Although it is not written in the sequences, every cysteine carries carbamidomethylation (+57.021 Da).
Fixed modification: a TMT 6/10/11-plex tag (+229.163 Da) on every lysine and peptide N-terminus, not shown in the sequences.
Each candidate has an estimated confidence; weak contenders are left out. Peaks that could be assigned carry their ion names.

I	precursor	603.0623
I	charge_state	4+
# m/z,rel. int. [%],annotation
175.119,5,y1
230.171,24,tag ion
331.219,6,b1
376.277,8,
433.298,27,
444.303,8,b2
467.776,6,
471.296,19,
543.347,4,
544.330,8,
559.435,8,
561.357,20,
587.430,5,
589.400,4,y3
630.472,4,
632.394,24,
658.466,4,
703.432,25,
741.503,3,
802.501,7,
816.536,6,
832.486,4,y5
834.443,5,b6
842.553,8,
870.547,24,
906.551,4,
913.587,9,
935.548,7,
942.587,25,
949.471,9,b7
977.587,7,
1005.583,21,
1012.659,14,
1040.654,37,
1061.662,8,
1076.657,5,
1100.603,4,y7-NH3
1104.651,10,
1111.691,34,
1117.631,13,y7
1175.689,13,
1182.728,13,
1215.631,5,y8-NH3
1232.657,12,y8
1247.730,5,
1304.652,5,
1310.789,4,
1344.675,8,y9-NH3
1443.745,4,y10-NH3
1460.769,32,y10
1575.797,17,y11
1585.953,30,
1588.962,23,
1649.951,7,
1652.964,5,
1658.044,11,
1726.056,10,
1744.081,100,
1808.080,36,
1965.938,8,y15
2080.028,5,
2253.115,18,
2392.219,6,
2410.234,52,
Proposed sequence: TLSTSDDVEDRENEKGR 99%
Modified residues: only the fixed ones
Theoretical neutral mass: 2408.2185 Da
Share of listed intensity explained: 19%
Backbone bonds with an ion: 9 of 16
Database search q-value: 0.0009
Protein match: Exocyst complex component 4 (EXOC4, Q96A65)
Location: 30-46
Taxon: Homo sapiens
Observed mass: 2408.220 Da

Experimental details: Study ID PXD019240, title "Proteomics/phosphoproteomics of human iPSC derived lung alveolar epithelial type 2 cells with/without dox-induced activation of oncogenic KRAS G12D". Species of origin: Homo sapiens. Sample details: strain: iPSC line with NKX2-1 GFP and SFTPC tdTomato reporters; material: iPSC-derived alveolar epithelial type 2 cells; genotype: doxycycline-inducible KRAS G12D in AAVS1; extract: whole proteome; tmt mix: doxycycline vs vehicle. Protease for the digest: trypsin. MS instrument: Q Exactive HF-X. Charge deconvolution was applied to those fragments whose charge was readable.